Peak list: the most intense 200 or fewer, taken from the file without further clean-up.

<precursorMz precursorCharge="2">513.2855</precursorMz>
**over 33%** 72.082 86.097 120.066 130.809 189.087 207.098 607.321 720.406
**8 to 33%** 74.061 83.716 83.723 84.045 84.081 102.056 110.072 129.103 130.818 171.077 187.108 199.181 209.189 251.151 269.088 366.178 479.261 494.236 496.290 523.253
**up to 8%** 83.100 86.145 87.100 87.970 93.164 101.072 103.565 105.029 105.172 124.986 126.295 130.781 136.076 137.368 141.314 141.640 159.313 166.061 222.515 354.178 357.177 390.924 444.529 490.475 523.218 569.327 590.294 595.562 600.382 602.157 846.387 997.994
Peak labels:
m/z 120.066: y(1)
m/z 207.098: y(2)
m/z 251.151: b(2)
m/z 366.178: b(3)
m/z 479.261: b(4)
m/z 607.321: b(5)
m/z 720.406: b(6)
m/z 102.056: y(1)-H2O
m/z 189.087: y(2)-H2O
m/z 590.294: b(5)-NH3
m/z 187.108: int(VS)
m/z 357.177: int(DIQ)
m/z 494.236: int(HDIQ)
m/z 72.082: immonium V
m/z 74.061: immonium T
m/z 84.045: immonium Q-NH3
m/z 86.097: immonium L/I
m/z 101.072: immonium Q
m/z 110.072: immonium H
m/z 87.100: immonium L/I isotope
Match: IHDIQIVST - secure
Formula: C45H76N12O15; Error: +1.1 ppm; Share of listed intensity explained: 61%; Backbone bonds with an ion: 7 of 8; Source protein: Nuclear pore membrane glycoprotein 210 (NUP210, Q8TEM1); Taxon: Homo sapiens; Neutral mass: 1024.556 Da; Order not fixed by the main ion series: I1-H2

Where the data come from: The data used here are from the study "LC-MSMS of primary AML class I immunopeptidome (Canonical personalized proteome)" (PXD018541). The sample was sourced from Homo sapiens. Sample details: material: leukemic blasts; clinical group: acute myeloid leukemia; extract: MHC class I peptides. The spectra come from peptides that were not subjected to protease digestion. The mass spectrometer used for acquisition was Q Exactive HF.